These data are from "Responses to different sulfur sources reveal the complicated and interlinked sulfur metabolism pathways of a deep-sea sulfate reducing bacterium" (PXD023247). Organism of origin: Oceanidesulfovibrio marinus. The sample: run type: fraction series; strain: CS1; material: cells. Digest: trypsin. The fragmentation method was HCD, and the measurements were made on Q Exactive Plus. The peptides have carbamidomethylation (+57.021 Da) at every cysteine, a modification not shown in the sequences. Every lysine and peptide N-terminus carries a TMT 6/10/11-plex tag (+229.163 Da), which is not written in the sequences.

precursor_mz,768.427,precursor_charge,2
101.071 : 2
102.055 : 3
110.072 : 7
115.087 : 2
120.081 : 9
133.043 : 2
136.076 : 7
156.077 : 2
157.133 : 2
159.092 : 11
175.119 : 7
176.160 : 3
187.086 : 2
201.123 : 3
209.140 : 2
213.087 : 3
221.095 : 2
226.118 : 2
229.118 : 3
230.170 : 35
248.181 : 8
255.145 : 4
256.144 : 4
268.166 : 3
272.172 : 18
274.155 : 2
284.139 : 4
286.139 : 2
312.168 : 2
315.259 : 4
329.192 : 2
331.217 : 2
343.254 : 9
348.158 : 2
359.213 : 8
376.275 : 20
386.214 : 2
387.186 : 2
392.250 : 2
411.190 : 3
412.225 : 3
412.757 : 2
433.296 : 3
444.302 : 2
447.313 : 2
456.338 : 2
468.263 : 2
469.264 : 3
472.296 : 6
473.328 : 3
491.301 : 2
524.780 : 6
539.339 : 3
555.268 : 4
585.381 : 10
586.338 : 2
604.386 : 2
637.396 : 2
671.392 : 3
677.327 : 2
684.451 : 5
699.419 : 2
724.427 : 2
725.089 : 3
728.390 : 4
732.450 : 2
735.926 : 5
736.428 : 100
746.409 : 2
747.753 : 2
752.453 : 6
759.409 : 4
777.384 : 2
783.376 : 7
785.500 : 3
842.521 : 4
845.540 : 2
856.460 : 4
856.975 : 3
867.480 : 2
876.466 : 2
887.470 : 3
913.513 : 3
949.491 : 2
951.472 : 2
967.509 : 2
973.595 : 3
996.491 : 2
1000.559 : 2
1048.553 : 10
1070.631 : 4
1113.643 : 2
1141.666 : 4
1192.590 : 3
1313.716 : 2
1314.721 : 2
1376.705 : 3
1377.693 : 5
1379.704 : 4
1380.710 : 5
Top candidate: ELIFLQSM[Oxidation]GPR (confidence 99%)
Modifications: oxidation on M8
Formula: C66[13C]4H115N16[15N]O19S
Calculated mass: 1534.8380 Da
Intensity explained: 45%
Species: Oceanidesulfovibrio marinus
Observed mass: 1534.839 Da
Fragment assignments: 101.071 immonium Q | 102.055 immonium E | 120.081 immonium F | 175.119 y1 | 230.170 whole tag | 255.145 y2-NH3 | 272.172 y2 | 312.168 y3-NH3 | 329.192 y3 | 331.217 a1 | 359.213 b1 | 444.302 a2 | 472.296 b2 | 585.381 b3 | 732.450 b4 | 736.428 parent-CH4SO++ | 845.540 b5 | 887.470 y8-CH4SO | 951.472 y8 | 973.595 b6 | 1000.559 y9-CH4SO | 1113.643 y10-CH4SO